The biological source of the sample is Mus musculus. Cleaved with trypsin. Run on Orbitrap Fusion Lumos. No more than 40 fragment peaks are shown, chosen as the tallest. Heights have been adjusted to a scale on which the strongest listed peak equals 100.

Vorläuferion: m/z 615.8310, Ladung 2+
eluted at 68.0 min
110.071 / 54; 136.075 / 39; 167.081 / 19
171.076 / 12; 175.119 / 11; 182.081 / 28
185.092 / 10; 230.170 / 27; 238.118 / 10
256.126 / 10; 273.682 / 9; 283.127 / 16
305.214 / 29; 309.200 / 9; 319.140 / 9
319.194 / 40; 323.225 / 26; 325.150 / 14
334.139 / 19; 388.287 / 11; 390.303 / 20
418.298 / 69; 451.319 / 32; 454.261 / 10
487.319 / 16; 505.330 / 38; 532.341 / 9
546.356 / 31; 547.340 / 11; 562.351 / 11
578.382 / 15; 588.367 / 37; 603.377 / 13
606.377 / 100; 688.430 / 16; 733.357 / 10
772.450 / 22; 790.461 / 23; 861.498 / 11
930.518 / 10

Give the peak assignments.
- y1 +Y, 182.081
- y2 +T, 283.127
- b1 +[TMTpro]-L, 418.298
- b2 +S, 505.330
- b3 +T, 606.377
- b5 +PS, 790.461
- b6 +A, 861.498
- b2-H2O, 487.319
- b3-H2O, 588.367
- b5-H2O, 772.450
- b7-H2O, 930.518
- a1, 390.303
- a3, 578.382
- PS-H2O internal, 167.081
- PS internal, 185.092
- immonium Y, 136.075
- whole tag, 305.214

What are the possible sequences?
  [TMTpro]-LSTPSASTY, firm

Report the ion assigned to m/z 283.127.
At m/z 283.127: y2, corresponding to the last 2 residues (TY), charge 1+.

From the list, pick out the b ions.
b1, b2, b3, b5 and b6.

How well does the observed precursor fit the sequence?
Calculated m/z: 615.8305; error: +0.8 ppm.

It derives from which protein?
BCL2/adenovirus E1B 19 kDa protein-interacting protein 3-like (Bnip3l, Q9Z2F7), residues 210 to 218.